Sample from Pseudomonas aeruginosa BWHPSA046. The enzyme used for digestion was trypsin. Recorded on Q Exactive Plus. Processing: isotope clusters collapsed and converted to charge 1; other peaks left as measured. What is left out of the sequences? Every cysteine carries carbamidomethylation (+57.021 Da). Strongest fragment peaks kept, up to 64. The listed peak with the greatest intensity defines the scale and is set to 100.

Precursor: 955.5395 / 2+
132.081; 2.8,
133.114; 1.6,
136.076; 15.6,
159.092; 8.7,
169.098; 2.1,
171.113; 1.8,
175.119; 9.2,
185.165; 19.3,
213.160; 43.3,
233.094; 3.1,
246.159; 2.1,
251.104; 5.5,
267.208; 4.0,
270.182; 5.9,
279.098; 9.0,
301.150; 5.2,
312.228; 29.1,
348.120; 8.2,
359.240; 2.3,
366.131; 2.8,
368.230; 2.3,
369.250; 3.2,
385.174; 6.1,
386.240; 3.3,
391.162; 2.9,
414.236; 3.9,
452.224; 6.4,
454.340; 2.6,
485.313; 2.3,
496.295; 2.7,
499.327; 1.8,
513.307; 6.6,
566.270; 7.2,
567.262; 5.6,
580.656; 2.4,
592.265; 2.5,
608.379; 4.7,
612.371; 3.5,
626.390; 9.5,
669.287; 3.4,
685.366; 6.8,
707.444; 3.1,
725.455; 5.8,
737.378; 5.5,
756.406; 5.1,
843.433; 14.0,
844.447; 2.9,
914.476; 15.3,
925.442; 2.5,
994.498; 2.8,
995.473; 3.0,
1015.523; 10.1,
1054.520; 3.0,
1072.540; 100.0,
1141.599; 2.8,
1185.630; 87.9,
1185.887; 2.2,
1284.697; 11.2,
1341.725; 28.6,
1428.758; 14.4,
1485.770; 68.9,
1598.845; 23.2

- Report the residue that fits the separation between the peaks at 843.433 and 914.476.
  Peak-to-peak difference 71.043; matches alanine (A), residue mass 71.037.

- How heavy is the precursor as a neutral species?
  In daltons, 1909.064, from (m/z − 1.00728) × 2.

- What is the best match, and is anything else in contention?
  VLVLGSGVIGTASAYYLAR
Match confidence: very strong, 99%
Other possibilities: n/a

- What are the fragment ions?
  175.119 is y1+, 246.159 is y2+, 359.240 is y3+, 685.366 is y5+, 756.406 is y6+, 843.433 is y7+, 914.476 is y8+, 1015.523 is y9+, 1072.540 is y10+, 1185.630 is y11+, 1284.697 is y12+, 1341.725 is y13+, 1428.758 is y14+, 1485.770 is y15+, 1598.845 is y16+, 213.160 is b2+, 312.228 is b3+, 626.390 is b7+, 725.455 is b8+, 1054.520 is y10-H2O+, 608.379 is b7-H2O+, 707.444 is b8-H2O+, 185.165 is a2+, 171.113 is LG internal, 270.182 is VLG internal, 301.150 is GSGV internal, 136.076 is Y immonium

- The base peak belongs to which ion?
  Identity of m/z 1072.540: y10+ - the last 10 residues (GTASAYYLAR), charge 1+.

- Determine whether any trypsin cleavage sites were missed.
  Zero missed sites.

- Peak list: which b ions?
  b2, b3, b7 and b8.